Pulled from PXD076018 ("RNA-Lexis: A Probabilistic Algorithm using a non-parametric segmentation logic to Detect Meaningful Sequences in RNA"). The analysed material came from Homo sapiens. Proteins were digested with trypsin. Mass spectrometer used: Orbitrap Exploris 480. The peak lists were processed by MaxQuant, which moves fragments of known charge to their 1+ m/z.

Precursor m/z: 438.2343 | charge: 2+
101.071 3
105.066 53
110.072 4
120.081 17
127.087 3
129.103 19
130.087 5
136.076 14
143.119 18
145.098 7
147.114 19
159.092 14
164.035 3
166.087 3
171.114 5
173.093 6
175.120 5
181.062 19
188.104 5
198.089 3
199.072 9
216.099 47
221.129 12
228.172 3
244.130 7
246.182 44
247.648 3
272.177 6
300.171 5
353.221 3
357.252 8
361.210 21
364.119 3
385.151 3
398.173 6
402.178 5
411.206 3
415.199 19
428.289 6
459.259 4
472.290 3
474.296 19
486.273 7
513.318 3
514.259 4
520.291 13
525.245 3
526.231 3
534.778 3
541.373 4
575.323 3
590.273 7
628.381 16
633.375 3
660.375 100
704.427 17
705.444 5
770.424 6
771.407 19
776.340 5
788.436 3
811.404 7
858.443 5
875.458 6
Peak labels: 147.114 y1 +K, 246.182 y2 +V, 361.210 y3 +D, 474.296 y4 +L, 660.375 y5 +W, 788.436 y6 +Q, 216.099 b2 +SQ, 402.178 b3 +W, 129.103 y1-18, 130.087 y1-17, 228.172 y2-18, 770.424 y6-18, 771.407 y6-17, 198.089 b2-18, 199.072 b2-17, 385.151 b3-17, 188.104 a2, 272.177 int. WL-28, 300.171 int. WL, 415.199 int. WLD, 101.071 imm Q, 159.092 imm W
Ranked matches:
* SQWLDVK [99%]
Modified residues: none | Formula: C40H62N10O12 | Theoretical neutral mass: 874.4549 Da | Precursor error: -0.9 ppm | Share of listed intensity explained: 53% | Backbone bonds with an ion: 6 of 6 | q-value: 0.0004 | Protein: Glutathione S-transferase Mu 3 (GSTM3, P21266) | Position in protein: 48-54 | Observed mass: 874.454 Da | Stretches of unproven order: none